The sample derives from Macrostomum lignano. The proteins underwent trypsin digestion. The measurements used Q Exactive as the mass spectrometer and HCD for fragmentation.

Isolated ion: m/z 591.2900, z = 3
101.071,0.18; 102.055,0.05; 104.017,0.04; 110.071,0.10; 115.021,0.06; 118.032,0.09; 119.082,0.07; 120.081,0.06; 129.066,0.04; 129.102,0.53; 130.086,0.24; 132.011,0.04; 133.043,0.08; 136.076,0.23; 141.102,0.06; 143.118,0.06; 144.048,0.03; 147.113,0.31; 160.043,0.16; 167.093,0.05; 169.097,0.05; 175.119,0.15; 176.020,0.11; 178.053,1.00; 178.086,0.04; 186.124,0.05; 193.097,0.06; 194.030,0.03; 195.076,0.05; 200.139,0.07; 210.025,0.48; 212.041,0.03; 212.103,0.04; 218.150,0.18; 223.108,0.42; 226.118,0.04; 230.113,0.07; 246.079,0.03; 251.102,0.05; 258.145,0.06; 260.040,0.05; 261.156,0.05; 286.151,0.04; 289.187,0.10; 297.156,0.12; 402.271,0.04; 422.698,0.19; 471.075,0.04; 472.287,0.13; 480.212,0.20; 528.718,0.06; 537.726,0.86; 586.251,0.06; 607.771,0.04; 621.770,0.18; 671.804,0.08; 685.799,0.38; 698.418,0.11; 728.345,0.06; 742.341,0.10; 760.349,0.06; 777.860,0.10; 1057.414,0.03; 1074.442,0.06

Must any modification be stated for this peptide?
Modifications to report: none.

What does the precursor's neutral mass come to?
Evaluating 3 × (m/z − 1.00728) gives 1770.848 Da.

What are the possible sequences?
RREETGDDDPAQLAAK (prob. 99%)

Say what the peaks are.
* 147.113 = y(1)
* 218.150 = y(2)
* 289.187 = y(3)
* 402.271 = y(4)
* 698.418 = y(7)
* 286.151 = b(4)^2
* 422.698 = b(7)^2
* 480.212 = b(8)^2
* 1074.442 = b(9)
* 537.726 = b(9)^2
* 586.251 = b(10)^2
* 621.770 = b(11)^2
* 685.799 = b(12)^2
* 742.341 = b(13)^2
* 777.860 = b(14)^2
* 129.102 = y(1)-H2O
* 130.086 = y(1)-NH3
* 200.139 = y(2)-H2O
* 1057.414 = b(9)-NH3
* 528.718 = b(9)-H2O^2
* 297.156 = PAQ internal
* 101.071 = Q immonium
* 102.055 = E immonium

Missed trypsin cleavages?
2, after R1 and R2.